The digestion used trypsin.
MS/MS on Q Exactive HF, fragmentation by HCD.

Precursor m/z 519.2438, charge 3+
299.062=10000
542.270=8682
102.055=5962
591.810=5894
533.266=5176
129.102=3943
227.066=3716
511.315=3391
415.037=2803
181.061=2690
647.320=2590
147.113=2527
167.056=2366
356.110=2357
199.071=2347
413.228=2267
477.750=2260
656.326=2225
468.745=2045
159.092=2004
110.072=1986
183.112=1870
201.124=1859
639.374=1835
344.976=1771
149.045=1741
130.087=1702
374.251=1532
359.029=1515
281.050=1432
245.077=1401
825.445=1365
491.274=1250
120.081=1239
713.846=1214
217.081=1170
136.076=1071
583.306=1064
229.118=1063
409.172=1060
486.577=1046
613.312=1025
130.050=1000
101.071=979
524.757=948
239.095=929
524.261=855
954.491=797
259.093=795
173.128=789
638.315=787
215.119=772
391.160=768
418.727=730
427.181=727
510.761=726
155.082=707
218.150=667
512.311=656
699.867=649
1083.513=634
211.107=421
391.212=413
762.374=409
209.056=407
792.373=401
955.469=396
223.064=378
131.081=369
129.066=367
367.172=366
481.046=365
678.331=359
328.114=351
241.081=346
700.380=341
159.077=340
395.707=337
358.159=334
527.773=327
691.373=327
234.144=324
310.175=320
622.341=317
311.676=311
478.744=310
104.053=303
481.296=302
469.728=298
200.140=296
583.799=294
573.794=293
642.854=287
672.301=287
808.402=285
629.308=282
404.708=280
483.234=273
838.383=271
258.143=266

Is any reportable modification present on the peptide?
None.

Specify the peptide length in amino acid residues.
It has 12 residues.

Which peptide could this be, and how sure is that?
EDEVEEWQHRAK
Chance of being right: 0.99

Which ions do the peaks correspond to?
101.071 [Q immonium], 102.055 [a1], 110.072 [H immonium], 129.102 [y1-H2O], 130.087 [y1-NH3], 147.113 [y1], 159.092 [W immonium], 200.140 [y2-H2O], 201.124 [y2-NH3], 211.107 [EV-H2O internal], 217.081 [a2], 218.150 [y2], 227.066 [b2-H2O], 229.118 [EV internal], 241.081 [EE-H2O internal], 245.077 [b2], 259.093 [EE internal], 311.676 [y5-NH3++], 356.110 [b3-H2O], 358.159 [EVE internal], 374.251 [y3], 413.228 [y6++], 468.745 [y7-H2O++], 477.750 [y7++], 511.315 [y4], 533.266 [y8-H2O++], 542.270 [y8++], 591.810 [y9++], 622.341 [y5-NH3], 639.374 [y5], 647.320 [y10-H2O++], 656.326 [y10++], 713.846 [y11++], 825.445 [y6], 954.491 [y7]

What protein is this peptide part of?
Ezrin (Ezr, P26040), residues 439 to 450.

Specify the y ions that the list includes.
y1, y2, y3, y4, y5, y6, y7, y8, y9, y10 and y11.